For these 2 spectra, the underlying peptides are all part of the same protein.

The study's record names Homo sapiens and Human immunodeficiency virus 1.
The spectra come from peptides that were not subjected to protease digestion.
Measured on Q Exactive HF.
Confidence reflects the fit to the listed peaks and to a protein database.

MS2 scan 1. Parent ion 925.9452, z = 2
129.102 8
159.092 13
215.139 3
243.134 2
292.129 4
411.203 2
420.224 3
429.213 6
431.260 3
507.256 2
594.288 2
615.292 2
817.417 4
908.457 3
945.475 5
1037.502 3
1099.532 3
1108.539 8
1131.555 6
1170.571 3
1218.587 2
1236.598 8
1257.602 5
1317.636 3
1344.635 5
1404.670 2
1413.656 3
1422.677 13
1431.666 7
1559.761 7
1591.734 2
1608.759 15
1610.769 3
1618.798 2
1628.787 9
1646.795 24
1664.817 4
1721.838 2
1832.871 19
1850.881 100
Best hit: ELWWQAERASSSKSW
Probability correct: 99%
Identified fragments:
129.102 8 ?
159.092 13 immonium W
215.139 3 a2
243.134 2 b2
292.129 4 y2
411.203 2 b3-H2O
420.224 3 y3
429.213 6 b3
431.260 3 ?
507.256 2 y4
594.288 2 y5
615.292 2 b4
817.417 4 ?
908.457 3 y8
945.475 5 ?
1037.502 3 y9
1099.532 3 b8
1108.539 8 y10
1131.555 6 ?
1170.571 3 b9
1218.587 2 y11-H2O
1236.598 8 y11
1257.602 5 b10
1317.636 3 ?
1344.635 5 b11
1404.670 2 y12-H2O
1413.656 3 b12-H2O
1422.677 13 y12
1431.666 7 b12
1559.761 7 b13
1591.734 2 y13-NH3
1608.759 15 y13
1610.769 3 ?
1618.798 2 a14
1628.787 9 b14-H2O
1646.795 24 b14
1664.817 4 ?
1721.838 2 y14
1832.871 19 ?
1850.881 100 precursor

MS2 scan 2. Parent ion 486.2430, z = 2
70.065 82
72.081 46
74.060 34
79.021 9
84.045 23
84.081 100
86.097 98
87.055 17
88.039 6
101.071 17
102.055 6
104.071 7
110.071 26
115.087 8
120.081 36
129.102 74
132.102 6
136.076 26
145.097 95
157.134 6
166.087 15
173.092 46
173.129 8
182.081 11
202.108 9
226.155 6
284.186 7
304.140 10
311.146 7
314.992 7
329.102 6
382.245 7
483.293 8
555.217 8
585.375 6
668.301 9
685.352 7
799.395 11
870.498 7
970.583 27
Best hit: TANSDTHLL
Probability correct: 99%
Identified fragments:
70.065 82 ?
72.081 46 ?
74.060 34 a1
79.021 9 ?
84.045 23 ?
84.081 100 ?
86.097 98 immonium L/I
87.055 17 immonium N
88.039 6 immonium D
101.071 17 ?
102.055 6 ?
104.071 7 ?
110.071 26 immonium H
115.087 8 ?
120.081 36 ?
129.102 74 ?
132.102 6 y1
136.076 26 ?
145.097 95 a2
157.134 6 ?
166.087 15 ?
173.092 46 b2
173.129 8 ?
182.081 11 ?
202.108 9 ?
226.155 6 ?
284.186 7 ?
304.140 10 ?
311.146 7 ?
314.992 7 ?
329.102 6 ?
382.245 7 y3
483.293 8 y4
555.217 8 ?
585.375 6 ?
668.301 9 ?
685.352 7 y6
799.395 11 y7
870.498 7 ?
970.583 27 ?

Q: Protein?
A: T-cell surface glycoprotein CD4 (CD4, P01730, Homo sapiens).

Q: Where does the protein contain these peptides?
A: TANSDTHLL (126-134), ELWWQAERASSSKSW (237-251).

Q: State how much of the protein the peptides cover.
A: The covered part amounts to 24 of 458 residues (5%).